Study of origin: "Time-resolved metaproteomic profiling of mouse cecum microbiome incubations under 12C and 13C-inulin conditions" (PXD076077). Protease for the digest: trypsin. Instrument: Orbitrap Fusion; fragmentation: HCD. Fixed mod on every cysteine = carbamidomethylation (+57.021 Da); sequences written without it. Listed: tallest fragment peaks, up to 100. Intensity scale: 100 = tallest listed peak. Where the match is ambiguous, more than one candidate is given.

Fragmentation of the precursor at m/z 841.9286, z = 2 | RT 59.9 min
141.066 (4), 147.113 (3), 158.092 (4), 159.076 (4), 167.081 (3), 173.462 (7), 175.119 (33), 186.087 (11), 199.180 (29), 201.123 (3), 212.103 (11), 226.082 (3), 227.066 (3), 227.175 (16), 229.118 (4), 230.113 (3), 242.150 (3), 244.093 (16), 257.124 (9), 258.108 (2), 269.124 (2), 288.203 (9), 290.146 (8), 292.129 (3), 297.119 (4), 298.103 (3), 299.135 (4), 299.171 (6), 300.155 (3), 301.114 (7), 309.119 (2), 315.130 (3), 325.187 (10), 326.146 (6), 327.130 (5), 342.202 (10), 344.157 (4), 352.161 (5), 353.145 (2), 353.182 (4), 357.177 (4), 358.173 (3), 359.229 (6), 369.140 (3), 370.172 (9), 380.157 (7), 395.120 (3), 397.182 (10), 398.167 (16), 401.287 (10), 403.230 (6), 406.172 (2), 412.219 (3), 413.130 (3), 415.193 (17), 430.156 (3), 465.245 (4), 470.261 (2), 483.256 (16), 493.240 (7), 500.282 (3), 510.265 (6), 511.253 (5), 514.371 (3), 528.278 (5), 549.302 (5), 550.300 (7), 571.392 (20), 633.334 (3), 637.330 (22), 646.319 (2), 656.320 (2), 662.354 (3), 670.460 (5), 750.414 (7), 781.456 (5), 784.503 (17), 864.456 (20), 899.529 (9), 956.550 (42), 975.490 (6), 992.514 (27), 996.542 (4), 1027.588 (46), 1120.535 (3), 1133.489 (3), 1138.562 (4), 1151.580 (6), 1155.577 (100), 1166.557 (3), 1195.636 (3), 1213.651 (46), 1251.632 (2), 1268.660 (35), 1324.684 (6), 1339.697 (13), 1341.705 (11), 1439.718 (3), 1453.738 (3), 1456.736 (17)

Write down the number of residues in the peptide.
The peptide has 15 residues.

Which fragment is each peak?
175.119 [y1 +R], 290.146 [y2 +D], 403.230 [y3 +I], 550.300 [y4 +F], 637.330 [y5 +S], 750.414 [y6 +I], 864.456 [y7 +N], 992.514 [y8 +Q], 1155.577 [y9 +Y], 1268.660 [y10 +I], 1339.697 [y11 +A], 1453.738 [y12 +N], 159.076 [b2 +GT], 230.113 [b3 +A], 344.157 [b4 +N], 415.193 [b5 +A], 528.278 [b6 +I], 158.092 [y1-NH3], 975.490 [y8-NH3], 1251.632 [y10-NH3], 141.066 [b2-H2O], 212.103 [b3-H2O], 326.146 [b4-H2O], 327.130 [b4-NH3], 397.182 [b5-H2O], 398.167 [b5-NH3], 510.265 [b6-H2O], 511.253 [b6-NH3], 500.282 [a6], 186.087 [internal AN], 201.123 [internal IS], 229.118 [internal ID], 257.124 [internal ANA], 292.129 [internal YQ], 299.171 [internal NAI], 358.173 [internal TANA], 406.172 [internal YQN]

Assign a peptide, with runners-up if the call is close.
GTANAIYQNISFIDR
Reliability: confident

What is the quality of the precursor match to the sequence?
The calculated m/z comes out at 841.9285, for an error of +0.2 ppm.